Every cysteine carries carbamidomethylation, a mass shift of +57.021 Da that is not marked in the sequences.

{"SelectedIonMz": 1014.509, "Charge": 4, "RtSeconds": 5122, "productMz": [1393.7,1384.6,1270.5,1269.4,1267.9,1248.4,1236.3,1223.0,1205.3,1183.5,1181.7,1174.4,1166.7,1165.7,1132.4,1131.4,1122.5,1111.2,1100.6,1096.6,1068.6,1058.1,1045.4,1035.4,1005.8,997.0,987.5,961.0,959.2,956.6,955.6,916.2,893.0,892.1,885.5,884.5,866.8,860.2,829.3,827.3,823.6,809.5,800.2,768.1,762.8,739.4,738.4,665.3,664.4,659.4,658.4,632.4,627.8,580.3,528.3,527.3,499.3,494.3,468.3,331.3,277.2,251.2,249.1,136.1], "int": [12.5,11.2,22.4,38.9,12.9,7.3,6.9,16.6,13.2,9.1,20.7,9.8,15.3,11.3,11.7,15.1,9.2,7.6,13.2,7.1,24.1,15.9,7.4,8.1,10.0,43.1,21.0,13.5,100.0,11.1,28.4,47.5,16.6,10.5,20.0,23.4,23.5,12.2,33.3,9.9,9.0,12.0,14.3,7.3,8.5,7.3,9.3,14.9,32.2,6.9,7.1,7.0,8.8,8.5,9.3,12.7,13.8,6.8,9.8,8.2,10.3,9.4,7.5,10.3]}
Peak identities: immonium Y = 136.1 | a2 = 249.1 | b2 = 277.2 | y3 = 331.3 | y4 = 468.3 | b9++ = 494.3 | a4 = 499.3 | b4 = 527.3 | b5 = 658.4 | y6 = 664.4 | y6 13C = 665.3 | y7-H2O or y21-H2O+++ = 809.5 | y7 = 827.3 | y8 = 884.5 | b23+++ = 892.1 | b24+++ = 916.2 | y9 = 955.6 | y9 13C = 956.6 | b25+++ = 959.2 | b9 = 987.5 | b26+++ or b18-NH3++ = 997.0 | b28+++ = 1058.1 | y10 = 1068.6 | b10 = 1100.6 | b30+++ or b20-H2O++ = 1131.4 | y11 = 1181.7 | b21++ = 1205.3 | y21++ or y33+++ = 1223.0 | b22++ = 1269.4
Putative peptide: YLLHMGQSGIGLPDESYFRDEQHAEILAGYPVHIAK 99%
Modified residues: none
Molecular formula: C184H276N48O54S
Monoisotopic mass: 4054.0047 Da
Bond coverage: 17 of 35
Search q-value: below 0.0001
Taxon: Mycolicibacterium smegmatis
Neutral mass: 4054.007 Da
Order taken from the database: Y1-L2, L3-H4, G6-G9, G11-E21, P31-V32, I34-K36

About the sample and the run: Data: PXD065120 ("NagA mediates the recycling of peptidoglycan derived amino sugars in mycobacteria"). Material from Mycolicibacterium smegmatis was analysed. Conditions of this sample: material: whole cells; medium: Middlebrook 7H9; time: mid-exponential phase (OD600 0.8); genotype: nagA deletion mutant. For digestion, trypsin was used. Instrument for these spectra: Orbitrap Fusion. Expect fragment mass errors of up to 0.5 m/z.